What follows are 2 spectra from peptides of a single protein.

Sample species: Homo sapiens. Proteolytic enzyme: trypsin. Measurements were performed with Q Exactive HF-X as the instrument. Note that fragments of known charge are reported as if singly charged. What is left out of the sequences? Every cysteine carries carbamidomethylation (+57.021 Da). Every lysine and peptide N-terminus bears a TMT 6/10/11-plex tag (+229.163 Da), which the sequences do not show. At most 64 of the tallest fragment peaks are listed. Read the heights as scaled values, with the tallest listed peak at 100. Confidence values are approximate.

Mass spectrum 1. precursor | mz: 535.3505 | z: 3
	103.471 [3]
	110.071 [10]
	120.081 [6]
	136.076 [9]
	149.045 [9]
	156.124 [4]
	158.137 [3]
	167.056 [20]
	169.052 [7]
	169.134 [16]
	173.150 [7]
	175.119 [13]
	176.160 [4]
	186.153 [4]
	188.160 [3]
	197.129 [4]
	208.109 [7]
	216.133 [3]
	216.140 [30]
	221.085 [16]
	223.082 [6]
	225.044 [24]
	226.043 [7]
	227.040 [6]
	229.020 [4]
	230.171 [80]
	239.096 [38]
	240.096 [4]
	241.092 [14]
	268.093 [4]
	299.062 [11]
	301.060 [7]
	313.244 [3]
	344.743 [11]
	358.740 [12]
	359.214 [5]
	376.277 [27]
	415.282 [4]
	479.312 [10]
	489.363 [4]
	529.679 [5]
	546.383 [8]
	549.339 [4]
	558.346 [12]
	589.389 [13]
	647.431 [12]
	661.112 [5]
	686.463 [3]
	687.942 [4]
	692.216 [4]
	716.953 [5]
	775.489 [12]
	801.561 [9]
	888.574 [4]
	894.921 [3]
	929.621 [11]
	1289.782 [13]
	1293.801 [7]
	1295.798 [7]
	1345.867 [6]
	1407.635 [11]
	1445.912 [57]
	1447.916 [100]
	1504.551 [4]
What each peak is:
y1 +K: 376.277
y2 +L: 489.363
y3 +G: 546.383
y4 +T: 647.431
y5 +Q: 775.489
y6 +I: 888.574
b1 +E: 359.214
b2²⁺ +K: 358.740
b3²⁺ +I: 415.282
b4²⁺ +Q: 479.312
b6²⁺ +TG: 558.346
b6-H2O²⁺: 549.339
a3: 801.561
prec-NH3³⁺: 529.679
whole tag: 230.171
Matches:
- EKIQTGLK (firm, 99%)

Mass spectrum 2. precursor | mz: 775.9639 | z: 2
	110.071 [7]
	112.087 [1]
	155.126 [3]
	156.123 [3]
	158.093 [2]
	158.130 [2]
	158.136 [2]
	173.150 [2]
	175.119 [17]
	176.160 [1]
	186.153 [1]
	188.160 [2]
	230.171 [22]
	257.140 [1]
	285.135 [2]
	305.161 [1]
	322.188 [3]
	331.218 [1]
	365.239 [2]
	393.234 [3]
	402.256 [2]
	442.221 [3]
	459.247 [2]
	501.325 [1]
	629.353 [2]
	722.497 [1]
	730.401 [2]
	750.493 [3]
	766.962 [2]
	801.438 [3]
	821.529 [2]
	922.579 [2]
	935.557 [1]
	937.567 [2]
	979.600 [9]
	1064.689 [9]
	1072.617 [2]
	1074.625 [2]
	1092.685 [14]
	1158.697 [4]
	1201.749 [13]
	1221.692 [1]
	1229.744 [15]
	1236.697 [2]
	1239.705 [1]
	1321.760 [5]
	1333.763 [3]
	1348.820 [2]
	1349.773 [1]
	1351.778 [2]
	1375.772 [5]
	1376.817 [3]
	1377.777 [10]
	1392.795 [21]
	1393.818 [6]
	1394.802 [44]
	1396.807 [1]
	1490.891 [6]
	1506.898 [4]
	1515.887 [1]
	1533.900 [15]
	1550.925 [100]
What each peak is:
y1 +R: 175.119
y2 +F: 322.188
y3 +H: 459.247
y5 +GL: 629.353
y6 +T: 730.401
y7 +A: 801.438
y8 +K: 1158.697
b1 +Y: 393.234
b2 +K: 750.493
b3 +A: 821.529
b4 +T: 922.579
b5 +G: 979.600
b6 +L: 1092.685
b7 +H: 1229.744
b8 +F: 1376.817
y1-NH3: 158.093
y2-NH3: 305.161
y3-NH3: 442.221
a1: 365.239
a2: 722.497
a6: 1064.689
a7: 1201.749
a8: 1348.820
prec-H2O²⁺: 766.962
prec: 1550.925
H immonium: 110.071
R-NH3 immonium: 112.087
whole tag: 230.171
Matches:
- YKATGLHFR (firm, 99%)

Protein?
Ras GTPase-activating-like protein IQGAP1 (IQGAP1, P46940).